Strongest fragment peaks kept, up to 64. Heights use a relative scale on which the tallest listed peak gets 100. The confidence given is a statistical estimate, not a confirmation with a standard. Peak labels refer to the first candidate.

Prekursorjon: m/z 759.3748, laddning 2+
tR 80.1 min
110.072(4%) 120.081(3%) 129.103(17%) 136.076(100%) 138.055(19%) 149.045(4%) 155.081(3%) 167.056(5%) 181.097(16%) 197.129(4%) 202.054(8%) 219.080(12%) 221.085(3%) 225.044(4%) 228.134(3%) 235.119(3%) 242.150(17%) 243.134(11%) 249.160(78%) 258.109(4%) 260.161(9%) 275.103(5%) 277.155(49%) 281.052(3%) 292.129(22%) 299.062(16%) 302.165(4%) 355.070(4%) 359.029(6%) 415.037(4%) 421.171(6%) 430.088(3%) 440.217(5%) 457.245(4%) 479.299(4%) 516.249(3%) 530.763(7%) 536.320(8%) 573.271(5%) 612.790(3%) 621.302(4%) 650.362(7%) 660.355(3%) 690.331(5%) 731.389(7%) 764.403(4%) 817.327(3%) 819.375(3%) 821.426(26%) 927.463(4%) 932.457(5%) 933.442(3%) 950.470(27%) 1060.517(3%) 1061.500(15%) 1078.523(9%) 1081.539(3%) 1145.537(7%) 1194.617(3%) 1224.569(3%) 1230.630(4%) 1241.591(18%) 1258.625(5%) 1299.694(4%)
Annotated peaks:
y4	479.30
y5	536.32
y6	650.36
y7	764.40
y8	821.43
y9	950.47
y10	1078.52
y11	1241.59
y11²⁺	621.30
b2	277.16
b3	440.22
y9-H2O	932.46
y9-NH3	933.44
y10-H2O	1060.52
y10-NH3	1061.50
y10-H2O²⁺	530.76
y11-NH3	1224.57
y11-NH3²⁺	612.79
a2	249.16
internal GP	155.08
internal PH	235.12
internal QE	258.11
internal YQ	292.13
internal YQE	421.17
Imm-H	110.07
Imm-Y	136.08
ID: YLYQEGNNGPHLI, probability 99%
Molecular formula: C69H100N18O21
Error: +2.6 ppm
Backbone bonds with an ion: 8 of 12
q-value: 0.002
Protein: SWI/SNF-related matrix-associated actin-dependent regulator of chromatin subfamily A containing DEAD/H box 1 (SMARCAD1, Q9H4L7)
Residues: 538-550
Taxon: Homo sapiens
Observed mass: 1516.735 Da

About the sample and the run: This sample is of Homo sapiens origin. Sample conditions: strain: HAP1; material: cultured cells; extract: HLA class I immunopeptides (W6/32 immunoprecipitation). Take into account that no protease digestion was applied to these peptides. Which instrument and fragmentation? Q Exactive HF and HCD.